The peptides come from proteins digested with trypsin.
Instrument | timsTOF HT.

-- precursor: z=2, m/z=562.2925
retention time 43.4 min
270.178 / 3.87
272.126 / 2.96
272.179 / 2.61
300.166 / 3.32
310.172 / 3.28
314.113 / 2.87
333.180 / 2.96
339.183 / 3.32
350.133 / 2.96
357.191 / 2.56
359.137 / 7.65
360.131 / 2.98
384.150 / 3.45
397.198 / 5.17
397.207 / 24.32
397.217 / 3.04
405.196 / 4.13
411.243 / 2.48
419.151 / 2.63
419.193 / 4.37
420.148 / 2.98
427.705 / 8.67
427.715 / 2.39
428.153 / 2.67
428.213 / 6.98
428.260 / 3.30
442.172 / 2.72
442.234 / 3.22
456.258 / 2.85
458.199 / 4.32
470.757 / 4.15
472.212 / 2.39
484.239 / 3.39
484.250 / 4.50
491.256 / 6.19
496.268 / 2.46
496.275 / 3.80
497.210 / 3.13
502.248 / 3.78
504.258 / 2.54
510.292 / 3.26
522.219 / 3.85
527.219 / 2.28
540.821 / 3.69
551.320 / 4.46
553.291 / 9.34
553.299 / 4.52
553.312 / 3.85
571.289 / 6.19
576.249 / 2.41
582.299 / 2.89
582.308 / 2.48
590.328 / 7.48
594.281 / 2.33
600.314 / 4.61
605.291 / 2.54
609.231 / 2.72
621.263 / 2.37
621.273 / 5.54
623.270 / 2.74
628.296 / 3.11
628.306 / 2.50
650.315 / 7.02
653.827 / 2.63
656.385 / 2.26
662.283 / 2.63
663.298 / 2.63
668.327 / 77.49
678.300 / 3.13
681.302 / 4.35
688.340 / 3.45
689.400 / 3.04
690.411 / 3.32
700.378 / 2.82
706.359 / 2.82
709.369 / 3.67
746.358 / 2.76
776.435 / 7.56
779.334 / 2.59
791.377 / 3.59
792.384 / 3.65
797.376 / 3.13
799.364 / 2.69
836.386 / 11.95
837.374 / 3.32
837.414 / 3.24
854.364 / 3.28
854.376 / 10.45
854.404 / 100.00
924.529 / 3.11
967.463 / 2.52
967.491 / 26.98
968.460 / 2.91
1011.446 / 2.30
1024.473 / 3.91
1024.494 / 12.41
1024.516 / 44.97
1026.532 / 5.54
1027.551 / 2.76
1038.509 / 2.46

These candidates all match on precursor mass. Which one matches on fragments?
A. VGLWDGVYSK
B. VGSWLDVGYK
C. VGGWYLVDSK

A fits best. b and y ions matched in the spectrum: 13 for A, 4 for B and 3 for C.

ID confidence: confident
Matched peaks: 854.404 y7, 668.327 y6, 1024.516 y9, 967.491 y8, 397.207 y3, 836.386 y7-18, 553.291 precursor-18^2, 427.705 y7^2, 359.137 internal-WDG, 650.315 y6-18, 571.289 b5, 600.314 a6, 553.299 y5, 484.250 y8^2, 419.193 y7-17^2, 270.178 b3, 496.275 y4, 709.369 b7-18, 837.374 y7-17, 272.126 internal-DGV, 456.258 b4, 357.191 internal-GLW, 628.306 b6